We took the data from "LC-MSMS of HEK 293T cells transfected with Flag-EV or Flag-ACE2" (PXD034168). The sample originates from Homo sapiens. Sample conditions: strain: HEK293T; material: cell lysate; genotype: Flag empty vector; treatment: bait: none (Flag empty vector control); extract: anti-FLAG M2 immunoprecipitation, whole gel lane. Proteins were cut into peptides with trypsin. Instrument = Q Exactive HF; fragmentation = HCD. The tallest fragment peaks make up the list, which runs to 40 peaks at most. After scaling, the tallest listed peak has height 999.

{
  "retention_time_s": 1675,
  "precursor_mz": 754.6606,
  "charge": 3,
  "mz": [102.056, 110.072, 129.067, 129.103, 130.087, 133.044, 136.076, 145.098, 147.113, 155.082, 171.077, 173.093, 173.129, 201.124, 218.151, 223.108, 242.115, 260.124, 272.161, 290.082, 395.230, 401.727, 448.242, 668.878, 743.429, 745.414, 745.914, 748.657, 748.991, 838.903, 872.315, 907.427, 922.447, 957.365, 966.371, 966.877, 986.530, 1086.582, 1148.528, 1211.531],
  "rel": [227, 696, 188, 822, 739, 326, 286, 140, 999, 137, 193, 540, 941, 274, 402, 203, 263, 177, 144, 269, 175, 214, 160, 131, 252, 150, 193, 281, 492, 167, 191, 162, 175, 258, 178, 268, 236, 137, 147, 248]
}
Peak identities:
ion	m/z
y1 +K	147.113
y2 +A	218.151
y7++	401.727
b2 +EC[+57.0215]	290.082
b16++	966.371
y1-H2O	129.103
y1-NH3	130.087
y2-NH3	201.124
b16-H2O++	957.365
a1	102.056
p-H2O+++	748.657
p-NH3+++	748.991
H immonium	110.072
C(cam) immonium	133.044
b16++ isotope	966.877
Plausible peptides:
* EC[+57.0215]C[+57.0215]HGDLLEC[+57.0215]ADD[+14.0157]RADLAK: long shot
* EC[+57.0215]C[+57.0215]HGDLLEC[+57.0215]ADDRAD[+14.0157]LAK: long shot
* EC[+57.0215]C[+57.0215]HGDLLEC[+57.0215]ADDR[+14.0157]ADLAK: long shot